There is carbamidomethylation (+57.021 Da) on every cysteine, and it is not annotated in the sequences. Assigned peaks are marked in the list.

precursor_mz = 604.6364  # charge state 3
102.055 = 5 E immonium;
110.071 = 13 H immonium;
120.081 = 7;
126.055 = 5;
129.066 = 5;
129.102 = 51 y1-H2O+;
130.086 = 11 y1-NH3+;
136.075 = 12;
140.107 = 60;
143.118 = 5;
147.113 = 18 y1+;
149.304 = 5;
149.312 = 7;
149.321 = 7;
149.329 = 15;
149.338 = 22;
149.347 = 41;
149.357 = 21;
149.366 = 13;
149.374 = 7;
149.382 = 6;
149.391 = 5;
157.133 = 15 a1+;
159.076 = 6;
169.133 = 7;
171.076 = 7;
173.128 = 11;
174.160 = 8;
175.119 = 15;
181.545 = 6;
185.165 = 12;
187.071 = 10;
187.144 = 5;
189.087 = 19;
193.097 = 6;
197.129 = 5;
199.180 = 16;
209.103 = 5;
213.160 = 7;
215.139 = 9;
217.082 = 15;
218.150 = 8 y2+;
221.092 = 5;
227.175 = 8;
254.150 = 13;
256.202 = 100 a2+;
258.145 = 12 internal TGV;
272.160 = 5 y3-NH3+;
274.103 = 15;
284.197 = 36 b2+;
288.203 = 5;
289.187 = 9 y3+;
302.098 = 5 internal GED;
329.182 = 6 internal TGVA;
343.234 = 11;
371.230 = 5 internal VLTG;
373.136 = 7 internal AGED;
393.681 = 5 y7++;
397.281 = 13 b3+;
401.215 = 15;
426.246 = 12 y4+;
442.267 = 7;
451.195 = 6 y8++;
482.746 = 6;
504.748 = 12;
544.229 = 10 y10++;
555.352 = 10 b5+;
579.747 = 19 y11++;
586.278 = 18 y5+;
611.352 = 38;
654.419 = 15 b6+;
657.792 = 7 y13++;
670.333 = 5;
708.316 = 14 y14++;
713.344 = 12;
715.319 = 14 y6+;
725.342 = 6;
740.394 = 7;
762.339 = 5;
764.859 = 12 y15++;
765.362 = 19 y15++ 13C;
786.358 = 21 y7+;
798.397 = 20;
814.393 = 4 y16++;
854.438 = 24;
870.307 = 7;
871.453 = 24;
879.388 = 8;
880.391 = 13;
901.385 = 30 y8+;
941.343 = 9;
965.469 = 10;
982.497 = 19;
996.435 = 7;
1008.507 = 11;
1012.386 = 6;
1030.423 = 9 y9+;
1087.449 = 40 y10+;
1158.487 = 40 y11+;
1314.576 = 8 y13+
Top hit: K[+56.0262]VLTGVAGEDAECHAAK
Match confidence: highly likely
PTMs: propionylation on K1
Elemental formula: C76H126N22O27S
Calculated mass: 1810.8883 Da
Error: -0.5 ppm
Backbone bonds with an ion: 16 of 16
Order not shown by the fragments: none

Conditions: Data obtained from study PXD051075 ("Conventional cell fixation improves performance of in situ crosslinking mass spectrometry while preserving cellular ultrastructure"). Species in the dataset: Escherichia coli and Homo sapiens. Experimental condition: strain: A549; material: cells; treatment: no fixation; dose: 1 mM labeling reagent; time: 30 min labeling; medium: Ham's F-12K with 10% FBS. Enzymatic digestion was performed using trypsin. Instrument: Orbitrap Eclipse; fragmentation: HCD.